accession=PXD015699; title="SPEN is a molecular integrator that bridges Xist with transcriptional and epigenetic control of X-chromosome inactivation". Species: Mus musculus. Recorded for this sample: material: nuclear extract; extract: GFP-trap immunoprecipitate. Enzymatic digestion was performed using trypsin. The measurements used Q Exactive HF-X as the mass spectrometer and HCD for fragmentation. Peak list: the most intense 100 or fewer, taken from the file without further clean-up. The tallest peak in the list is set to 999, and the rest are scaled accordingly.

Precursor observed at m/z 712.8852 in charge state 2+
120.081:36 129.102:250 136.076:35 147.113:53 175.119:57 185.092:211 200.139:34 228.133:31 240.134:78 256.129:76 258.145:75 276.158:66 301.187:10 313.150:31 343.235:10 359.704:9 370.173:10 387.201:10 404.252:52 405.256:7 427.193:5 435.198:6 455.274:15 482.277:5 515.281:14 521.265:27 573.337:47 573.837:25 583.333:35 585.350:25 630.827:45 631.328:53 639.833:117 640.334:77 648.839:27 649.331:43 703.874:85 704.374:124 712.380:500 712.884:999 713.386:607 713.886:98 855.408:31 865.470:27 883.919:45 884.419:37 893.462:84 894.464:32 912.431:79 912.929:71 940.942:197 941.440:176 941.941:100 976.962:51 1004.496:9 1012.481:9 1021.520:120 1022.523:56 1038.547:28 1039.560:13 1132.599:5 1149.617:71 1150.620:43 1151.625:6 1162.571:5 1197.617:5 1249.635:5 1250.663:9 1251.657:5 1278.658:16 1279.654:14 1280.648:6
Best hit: ARLNQYFQKEK, probability 99%
PTMs: none; Monoisotopic mass: 1423.7572 Da; Precursor error: -0.9 ppm; Bond coverage: 7 of 10; Protein's organism: Mus musculus; Observed mass: 1423.756 Da
Assignments:
120.081,Imm-F
129.102,y1-H2O
136.076,Imm-Y
147.113,y1
200.139,internal-LN-CO
228.133,internal-LN
258.145,y2-H2O
276.158,y2
404.252,y3
405.256,y3 iso1
455.274,b4
515.281,y4-NH3
583.333,b5
630.827,b10-H2O++
631.328,b10-H2O++ iso1
639.833,b10++
640.334,b10++ iso1
703.874,precursor-H2O++
704.374,precursor-NH3++
712.884,precursor++
713.386,precursor++ iso1
713.886,precursor++ iso2
865.470,a7
893.462,b7
894.464,b7 iso1
1004.496,b8-NH3
1021.520,b8
1022.523,b8 iso1
1132.599,b9-NH3
1149.617,b9
1150.620,b9 iso1
1151.625,b9 iso2
1197.617,y9
1250.663,a10
1251.657,a10 iso1
1278.658,b10
1279.654,b10 iso1
1280.648,b10 iso2